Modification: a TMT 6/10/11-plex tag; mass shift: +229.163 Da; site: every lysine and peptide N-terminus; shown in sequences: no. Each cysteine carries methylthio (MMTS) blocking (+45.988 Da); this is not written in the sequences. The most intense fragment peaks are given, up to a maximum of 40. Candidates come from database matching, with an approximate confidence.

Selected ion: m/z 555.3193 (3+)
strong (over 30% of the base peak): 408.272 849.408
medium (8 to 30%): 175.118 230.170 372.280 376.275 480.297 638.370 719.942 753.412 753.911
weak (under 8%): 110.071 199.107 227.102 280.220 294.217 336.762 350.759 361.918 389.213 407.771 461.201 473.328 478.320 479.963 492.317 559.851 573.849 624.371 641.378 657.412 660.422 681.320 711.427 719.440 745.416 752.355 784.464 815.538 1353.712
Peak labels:
- 175.118: y1
- 389.213: y3
- 681.320: y5
- 752.355: y6
- 849.408: y7
- 294.217: b1++
- 350.759: b2++
- 815.538: b3
- 408.272: b3++
- 492.317: b5++
- 573.849: b6++
- 638.370: b7++
- 745.416: b9++
- 461.201: PAYQ(deam) internal
- 230.170: tag ion
Best match: KLDPAYQ(deam)VDR (firm)
Modifications: deamidation on Q7 | Elemental formula: C69[13C]8H124N16[15N]2O22 | Calculated mass: 1662.9347 Da | Precursor error: +0.8 ppm | Intensity explained: 64% | Bond coverage: 8 of 9 | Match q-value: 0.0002 | Species: Mus musculus

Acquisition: The specimen is from Mus musculus. Sample conditions: strain: C57BL/6J; material: quadriceps muscle; extract: TiO2 phosphopeptide enrichment (acetyl-lysine flow-through); sex: female; mixed groups: young, aged, aged + Corylin, pooled reference. The proteins had been digested by trypsin. Instrument = Orbitrap Fusion Lumos.